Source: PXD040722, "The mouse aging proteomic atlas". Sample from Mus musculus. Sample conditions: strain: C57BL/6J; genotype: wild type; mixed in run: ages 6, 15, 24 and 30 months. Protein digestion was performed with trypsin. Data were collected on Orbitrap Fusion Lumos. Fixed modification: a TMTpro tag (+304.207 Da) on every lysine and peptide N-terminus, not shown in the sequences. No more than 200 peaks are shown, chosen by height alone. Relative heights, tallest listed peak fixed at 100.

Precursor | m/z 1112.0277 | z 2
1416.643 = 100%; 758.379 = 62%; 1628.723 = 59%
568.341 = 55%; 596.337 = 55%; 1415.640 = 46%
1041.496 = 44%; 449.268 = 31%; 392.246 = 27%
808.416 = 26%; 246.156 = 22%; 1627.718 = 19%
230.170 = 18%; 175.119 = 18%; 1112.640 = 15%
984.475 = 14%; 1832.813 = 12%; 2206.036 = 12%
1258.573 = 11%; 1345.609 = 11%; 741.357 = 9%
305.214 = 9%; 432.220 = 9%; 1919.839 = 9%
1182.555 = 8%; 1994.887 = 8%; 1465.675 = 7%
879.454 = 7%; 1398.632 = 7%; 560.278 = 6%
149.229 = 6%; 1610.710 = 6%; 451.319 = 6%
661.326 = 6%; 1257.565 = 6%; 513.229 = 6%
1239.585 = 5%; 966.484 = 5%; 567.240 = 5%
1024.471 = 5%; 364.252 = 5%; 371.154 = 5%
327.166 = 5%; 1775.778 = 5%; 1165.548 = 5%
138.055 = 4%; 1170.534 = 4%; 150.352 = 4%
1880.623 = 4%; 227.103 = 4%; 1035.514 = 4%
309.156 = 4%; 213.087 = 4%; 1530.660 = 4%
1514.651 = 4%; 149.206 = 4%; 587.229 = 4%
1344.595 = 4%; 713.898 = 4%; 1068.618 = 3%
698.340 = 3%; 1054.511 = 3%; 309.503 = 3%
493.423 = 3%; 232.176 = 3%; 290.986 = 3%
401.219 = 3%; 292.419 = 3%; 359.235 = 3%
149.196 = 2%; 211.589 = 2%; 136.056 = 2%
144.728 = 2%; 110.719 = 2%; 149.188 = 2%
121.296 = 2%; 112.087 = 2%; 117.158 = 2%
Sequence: SGFPDASSEGPEPTQGEAR (prob. 0.99)
Mods: only the fixed ones
Precursor mass error: -0.2 ppm
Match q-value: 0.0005
Source protein: Caveolae-associated protein 1 (Cavin1, O54724)
Residues: 14-32
Precursor neutral mass: 2222.041 Da
Cleavage: one end was not made by the enzyme
Peaks accounted for: 175.119 y1; 246.156 y2; 432.220 y4; 560.278 y5; 661.326 y6; 758.379 y7; 984.475 y9; 1041.496 y10; 1170.534 y11; 1257.565 y12; 1344.595 y13; 1415.640 y14; 1530.660 y15; 1627.718 y16; 392.246 b1; 449.268 b2; 596.337 b3; 808.416 b5; 879.454 b6; 966.484 b7; 1182.555 b9; 1239.585 b10; 1465.675 b12; 741.357 y7-NH3; 1024.471 y10-NH3; 1035.514 b8-H2O; 364.252 a1; 568.341 a3; 213.087 int(PD); 227.103 int(PE); 309.156 int(PTQ-H2O); 327.166 int(PTQ); 371.154 int(PDAS); 513.229 int(PTQGE); 587.229 int(PDASSE); 112.087 immonium R-NH3; 305.214 whole tag